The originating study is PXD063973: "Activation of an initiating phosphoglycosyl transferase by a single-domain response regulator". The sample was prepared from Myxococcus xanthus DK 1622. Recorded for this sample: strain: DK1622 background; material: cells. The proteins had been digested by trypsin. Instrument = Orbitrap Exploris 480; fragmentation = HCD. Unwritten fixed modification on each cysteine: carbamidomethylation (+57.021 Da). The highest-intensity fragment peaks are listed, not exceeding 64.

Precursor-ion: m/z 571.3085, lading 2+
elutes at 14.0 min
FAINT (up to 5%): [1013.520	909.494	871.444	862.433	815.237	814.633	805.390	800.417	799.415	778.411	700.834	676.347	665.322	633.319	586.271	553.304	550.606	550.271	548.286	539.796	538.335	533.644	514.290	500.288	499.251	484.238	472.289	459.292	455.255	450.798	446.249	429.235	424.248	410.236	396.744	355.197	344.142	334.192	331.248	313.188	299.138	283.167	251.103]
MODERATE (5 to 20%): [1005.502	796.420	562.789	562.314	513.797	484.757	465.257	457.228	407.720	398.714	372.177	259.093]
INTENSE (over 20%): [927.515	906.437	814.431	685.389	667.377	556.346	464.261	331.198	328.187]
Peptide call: DVIEEPKPSK, almost certain
Formula: C50H84N12O18; Calculated monoisotopic mass: 1140.6027 Da; Explained intensity: 76%; Cleavages seen: 7 of 9; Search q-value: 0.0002; Protein match: Large ribosomal subunit protein bL19 (rplS, Q1D6I1); Species: Myxococcus xanthus; Precursor neutral mass: 1140.602 Da; Termini: one end was not made by the enzyme
Peaks accounted for: y3 331.198, y4 459.292, y5 556.346, y6 685.389, y7 814.431, y7++ 407.720, y8 927.515, y8++ 464.261, y9++ 513.797, b3 328.187, b4 457.228, b5 586.271, y3-H2O 313.188, y5-H2O 538.335, y6-H2O 667.377, y6-H2O++ 334.192, y7-H2O 796.420, y7-H2O++ 398.714, y8-H2O++ 455.255, a4 429.235, int EE 259.093, int EPK 355.197, int IEE 372.177, int EEPK 484.238